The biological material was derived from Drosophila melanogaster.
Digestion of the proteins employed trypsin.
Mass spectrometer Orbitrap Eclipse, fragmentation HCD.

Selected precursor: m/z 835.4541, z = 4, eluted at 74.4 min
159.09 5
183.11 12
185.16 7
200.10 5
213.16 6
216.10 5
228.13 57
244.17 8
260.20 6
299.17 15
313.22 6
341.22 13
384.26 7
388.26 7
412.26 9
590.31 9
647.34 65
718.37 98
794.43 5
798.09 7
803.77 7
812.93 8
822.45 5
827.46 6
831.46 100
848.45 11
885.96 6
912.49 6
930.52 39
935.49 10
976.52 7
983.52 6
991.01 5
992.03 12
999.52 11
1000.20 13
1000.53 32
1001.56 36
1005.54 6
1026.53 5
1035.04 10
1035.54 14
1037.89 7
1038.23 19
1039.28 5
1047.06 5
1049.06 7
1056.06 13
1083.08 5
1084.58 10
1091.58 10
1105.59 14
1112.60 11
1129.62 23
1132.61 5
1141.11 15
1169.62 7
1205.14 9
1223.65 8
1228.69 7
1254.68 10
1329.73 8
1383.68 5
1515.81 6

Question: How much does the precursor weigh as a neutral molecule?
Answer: 3337.787 Da; that is (m/z − 1.00728) times 4.

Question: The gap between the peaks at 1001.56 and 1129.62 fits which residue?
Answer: The spacing of 128.06 matches glutamine (Q), whose residue mass is 128.06.

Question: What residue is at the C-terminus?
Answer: The residue is lysine (K).

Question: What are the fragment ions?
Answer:
* 260.20 = y2
* 388.26 = y3
* 590.31 = y5
* 647.34 = y6
* 718.37 = y7
* 831.46 = y8
* 930.52 = y9
* 1001.56 = y10
* 1129.62 = y11
* 1228.69 = y12
* 1329.73 = y13
* 1515.81 = y14
* 822.45 = y15²⁺
* 976.52 = y26³⁺
* 1000.20 = y27³⁺
* 1037.89 = y28³⁺
* 228.13 = b3
* 341.22 = b4
* 412.26 = b5
* 1223.65 = b12
* 1383.68 = b13
* 812.93 = b15²⁺
* 848.45 = b16²⁺
* 912.49 = b17²⁺
* 1005.54 = b18²⁺
* 1056.06 = b19²⁺
* 1105.59 = b20²⁺
* 1169.62 = b21²⁺
* 1205.14 = b22²⁺
* 803.77 = b22³⁺
* 1254.68 = b23²⁺
* 1112.60 = y11-NH3
* 1047.06 = b19-H2O²⁺
* 313.22 = a4
* 384.26 = a5
* 185.16 = int(VL-CO)
* 200.10 = int(QA)
* 213.16 = int(VL)
* 216.10 = int(AGS)
* 299.17 = int(LAN)
* 159.09 = immonium W
* 1000.53 = y27³⁺ isotope
* 1038.23 = y28³⁺ isotope

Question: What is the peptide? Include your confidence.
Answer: {"GAVLANELRNNAC(+57.02)KLAKWTVQAVLAGSDQLK": "99%"}

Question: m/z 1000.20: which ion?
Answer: The ion y27³⁺ gives the peak at m/z 1000.20; it corresponds to the last 27 residues (ANELRNNACKLAKWTVQAVLAGSDQLK), charge 3+.

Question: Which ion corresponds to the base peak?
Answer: The peak at m/z 831.46 comes from y8, that is, the last 8 residues (LAGSDQLK), charge 1+.

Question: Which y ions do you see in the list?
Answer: y2, y3, y5, y6, y7, y8, y9, y10, y11, y12, y13, y14, y15, y26, y27 and y28.